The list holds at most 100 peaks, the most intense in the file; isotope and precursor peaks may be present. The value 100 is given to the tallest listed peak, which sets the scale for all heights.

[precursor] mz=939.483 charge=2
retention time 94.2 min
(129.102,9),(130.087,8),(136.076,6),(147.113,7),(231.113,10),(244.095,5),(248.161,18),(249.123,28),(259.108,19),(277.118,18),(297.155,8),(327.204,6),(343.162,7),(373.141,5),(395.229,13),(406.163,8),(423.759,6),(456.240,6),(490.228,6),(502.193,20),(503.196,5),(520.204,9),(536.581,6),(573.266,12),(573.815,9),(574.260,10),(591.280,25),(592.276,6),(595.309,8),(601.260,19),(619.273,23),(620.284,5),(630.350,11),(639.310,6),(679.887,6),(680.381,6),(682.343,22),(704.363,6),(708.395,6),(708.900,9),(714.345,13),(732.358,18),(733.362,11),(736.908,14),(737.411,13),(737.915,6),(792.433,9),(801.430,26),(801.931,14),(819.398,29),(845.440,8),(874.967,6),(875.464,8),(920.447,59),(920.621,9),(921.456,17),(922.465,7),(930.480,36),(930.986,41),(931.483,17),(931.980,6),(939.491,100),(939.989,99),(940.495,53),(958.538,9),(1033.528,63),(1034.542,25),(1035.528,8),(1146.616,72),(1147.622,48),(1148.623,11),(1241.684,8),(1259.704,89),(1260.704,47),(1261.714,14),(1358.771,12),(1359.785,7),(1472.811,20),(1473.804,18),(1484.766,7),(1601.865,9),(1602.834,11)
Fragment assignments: 129.102: y1-H2O, 130.087: y1-NH3, 147.113: y1, 244.095: int(EGG), 248.161: y2, 249.123: a2, 259.108: b2-H2O, 277.118: b2, 327.204: int(GGVI), 343.162: int(EGGV), 395.229: y3, 406.163: b3, 502.193: b5-H2O, 503.196: b5-H2O M+1, 520.204: b5, 573.815: y10²⁺, 591.280: a6, 595.309: y5, 601.260: b6-H2O, 619.273: b6, 630.350: y11²⁺, 679.887: y12²⁺, 682.343: y6, 704.363: a7, 708.395: y13²⁺, 708.900: y13²⁺ M+1, 714.345: b7-H2O, 732.358: b7, 733.362: b7 M+1, 736.908: y14²⁺, 737.411: y14²⁺ M+1, 737.915: y14²⁺ M+2, 792.433: y15-H2O²⁺, 801.430: y15²⁺, 801.931: y15²⁺ M+1, 819.398: y7, 845.440: b8, 874.967: y16²⁺, 875.464: y16²⁺ M+1, 920.447: y8, 921.456: y8 M+1, 922.465: y8 M+2, 930.480: parent-H2O²⁺, 930.986: parent-H2O²⁺ M+1, 931.483: parent-H2O²⁺ M+2, 931.980: parent-H2O²⁺ M+3, 939.491: parent²⁺, 939.989: parent²⁺ M+1, 940.495: parent²⁺ M+2, 958.538: b9, 1033.528: y9, 1146.616: y10, 1147.622: y10 M+1, 1148.623: y10 M+2, 1241.684: y11-H2O, 1259.704: y11, 1260.704: y11 M+1, 1261.714: y11 M+2, 1358.771: y12, 1359.785: y12 M+1, 1472.811: y14, 1473.804: y14 M+1, 1601.865: y15
Top candidate: EFEGGVIIITHSAEFTK
Certainty: 0.90
Modified residues: none; Chemical formula: C86H132N20O27; Calculated monoisotopic mass: 1876.9571 Da; Share of listed intensity explained: 90%; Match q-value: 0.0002; Protein: Elongation factor 3A (YEF3, P16521); Protein positions: 941-957; Organism: Saccharomyces cerevisiae

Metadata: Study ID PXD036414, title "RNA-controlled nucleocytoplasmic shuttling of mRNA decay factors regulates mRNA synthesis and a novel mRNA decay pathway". The sample was sourced from Saccharomyces cerevisiae. Sample details: treatment: anti-FLAG pull-down (bait Xrn1-FLAG); extract: SDS-PAGE in-gel tryptic digest. Proteins were subjected to digestion with trypsin. Fragmentation: HCD; instrument: Q Exactive.